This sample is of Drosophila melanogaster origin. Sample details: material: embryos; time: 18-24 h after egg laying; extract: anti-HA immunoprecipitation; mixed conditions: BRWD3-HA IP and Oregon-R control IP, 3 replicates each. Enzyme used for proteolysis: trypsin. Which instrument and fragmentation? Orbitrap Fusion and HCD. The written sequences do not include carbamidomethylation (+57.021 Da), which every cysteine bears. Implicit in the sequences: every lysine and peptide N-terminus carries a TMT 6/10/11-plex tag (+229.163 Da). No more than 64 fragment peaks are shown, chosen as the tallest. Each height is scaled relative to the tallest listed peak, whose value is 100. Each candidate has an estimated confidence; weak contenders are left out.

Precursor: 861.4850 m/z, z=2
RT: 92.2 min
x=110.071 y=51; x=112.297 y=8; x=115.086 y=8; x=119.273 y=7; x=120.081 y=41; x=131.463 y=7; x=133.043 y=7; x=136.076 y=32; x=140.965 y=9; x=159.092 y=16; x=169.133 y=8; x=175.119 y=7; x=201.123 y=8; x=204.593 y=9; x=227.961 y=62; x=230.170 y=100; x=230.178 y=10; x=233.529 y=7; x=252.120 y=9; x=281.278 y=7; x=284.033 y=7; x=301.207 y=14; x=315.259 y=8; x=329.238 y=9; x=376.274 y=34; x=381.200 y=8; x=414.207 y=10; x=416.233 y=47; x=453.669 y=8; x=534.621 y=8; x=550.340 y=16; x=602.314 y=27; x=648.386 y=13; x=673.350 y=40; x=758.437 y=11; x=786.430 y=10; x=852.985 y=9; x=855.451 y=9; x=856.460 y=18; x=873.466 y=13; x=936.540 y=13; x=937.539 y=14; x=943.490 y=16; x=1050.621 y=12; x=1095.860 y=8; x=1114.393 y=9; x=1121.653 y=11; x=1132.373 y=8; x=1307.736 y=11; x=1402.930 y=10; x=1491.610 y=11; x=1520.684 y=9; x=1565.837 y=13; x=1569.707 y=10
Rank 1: ADWALSWISSK
P(correct): 99%
Modified residues: only the fixed ones | Chemical formula: C75[13C]8H126N16[15N]2O21 | Monoisotopic mass: 1720.9554 Da | Mass error: +0.0 ppm | Bonds covered: 8 of 10 | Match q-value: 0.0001 | Protein match: Ribonucleoside-diphosphate reductase subunit M2 (RnrS, P48592) | Position in protein: 211-221 | Species: Drosophila melanogaster | Measured neutral mass: 1720.955 Da | Order not shown by the fragments: W7-I8
Peak assignments:
| m/z | ion |
|---|---|
| 159.092 | imm(W) |
| 230.170 | cleaved tag |
| 301.207 | b1 |
| 376.274 | y1 |
| 416.233 | b2 |
| 550.340 | y3 |
| 602.314 | b3 |
| 673.350 | b4 |
| 758.437 | a5 |
| 786.430 | b5 |
| 855.451 | b6-H2O |
| 873.466 | b6 |
| 936.540 | y6 |
| 937.539 | y6 iso1 |